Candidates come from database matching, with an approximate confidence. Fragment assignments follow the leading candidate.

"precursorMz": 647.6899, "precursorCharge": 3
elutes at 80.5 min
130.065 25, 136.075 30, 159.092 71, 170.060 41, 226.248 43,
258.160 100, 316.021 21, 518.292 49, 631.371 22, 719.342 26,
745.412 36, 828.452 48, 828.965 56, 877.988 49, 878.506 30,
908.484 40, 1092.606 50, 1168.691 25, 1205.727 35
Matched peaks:
- 518.292: y5
- 631.371: y6
- 745.412: y7
- 908.484: y8
- 1092.606: y10
- 828.452: y15(2+)
- 877.988: y16(2+)
- 258.160: a2
- 136.075: Y immonium
- 159.092: W immonium
Ranked matches:
1) WVDVVHLALYNLGVQSK (90%)
Modifications: none
Elemental formula: C91H141N23O24
Calculated monoisotopic mass: 1940.0520 Da
Mass error: -2.1 ppm
Matched intensity: 62%
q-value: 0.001
From protein: PHD finger protein 19 (PHF19, Q5T6S3)
Protein positions: 260-276
Taxon: Homo sapiens
Precursor neutral mass: 1940.048 Da

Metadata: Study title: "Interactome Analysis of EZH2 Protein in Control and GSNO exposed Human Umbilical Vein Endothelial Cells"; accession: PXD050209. The sample material stems from Homo sapiens. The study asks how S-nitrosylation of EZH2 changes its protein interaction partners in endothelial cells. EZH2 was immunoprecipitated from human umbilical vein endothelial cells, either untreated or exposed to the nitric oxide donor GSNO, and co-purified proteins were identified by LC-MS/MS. Sample conditions: strain: HUVEC; material: endothelial cell lysate; extract: EZH2 immunoprecipitate. The peptides result from digestion with trypsin. Recorded with HCD fragmentation (instrument: Orbitrap Exploris 240).